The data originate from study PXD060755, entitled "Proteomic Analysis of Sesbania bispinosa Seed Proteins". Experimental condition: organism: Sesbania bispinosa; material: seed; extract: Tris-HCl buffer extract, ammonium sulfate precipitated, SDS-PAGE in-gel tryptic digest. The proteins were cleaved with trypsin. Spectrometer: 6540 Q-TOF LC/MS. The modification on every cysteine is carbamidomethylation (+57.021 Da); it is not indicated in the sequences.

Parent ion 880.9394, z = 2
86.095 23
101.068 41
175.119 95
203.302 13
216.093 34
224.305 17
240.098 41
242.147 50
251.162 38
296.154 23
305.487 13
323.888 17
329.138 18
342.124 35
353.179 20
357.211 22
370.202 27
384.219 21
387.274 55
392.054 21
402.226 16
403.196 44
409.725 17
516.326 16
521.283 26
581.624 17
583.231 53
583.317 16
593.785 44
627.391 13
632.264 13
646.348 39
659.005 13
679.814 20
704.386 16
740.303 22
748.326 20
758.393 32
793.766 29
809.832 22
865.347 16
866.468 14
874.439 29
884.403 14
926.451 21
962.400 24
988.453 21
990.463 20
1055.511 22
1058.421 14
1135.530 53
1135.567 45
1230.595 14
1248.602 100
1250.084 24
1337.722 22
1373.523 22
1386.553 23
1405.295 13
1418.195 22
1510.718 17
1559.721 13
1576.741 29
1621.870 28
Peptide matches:
1) ALAEQLFDDENQLVR (99%)
PTMs: none | Calculated monoisotopic mass: 1759.8741 Da | Explained intensity: 30% | Measured neutral mass: 1759.864 Da | Order taken from the database: A1-L2, A3-Q5, E10-Q12, L13-V14
Explained peaks:
86.095 23 immonium L/I
101.068 41 immonium Q
175.119 95 y1
203.302 13 none
216.093 34 none
224.305 17 none
240.098 41 none
242.147 50 none
251.162 38 none
296.154 23 none
305.487 13 none
323.888 17 none
329.138 18 internal AEQ
342.124 35 none
353.179 20 none
357.211 22 none
370.202 27 none
384.219 21 none
387.274 55 y3
392.054 21 none
402.226 16 none
403.196 44 none
409.725 17 none
516.326 16 none
521.283 26 none
581.624 17 none
583.231 53 none
583.317 16 none
593.785 44 none
627.391 13 none
632.264 13 none
646.348 39 none
659.005 13 none
679.814 20 y11-18^2
704.386 16 none
740.303 22 none
748.326 20 none
758.393 32 y6
793.766 29 none
809.832 22 none
865.347 16 none
866.468 14 none
874.439 29 none
884.403 14 none
926.451 21 none
962.400 24 none
988.453 21 y8
990.463 20 none
1055.511 22 none
1058.421 14 none
1135.530 53 y9
1135.567 45 none
1230.595 14 y10-18
1248.602 100 y10
1250.084 24 none
1337.722 22 none
1373.523 22 none
1386.553 23 none
1405.295 13 none
1418.195 22 none
1510.718 17 none
1559.721 13 y13-17
1576.741 29 y13
1621.870 28 none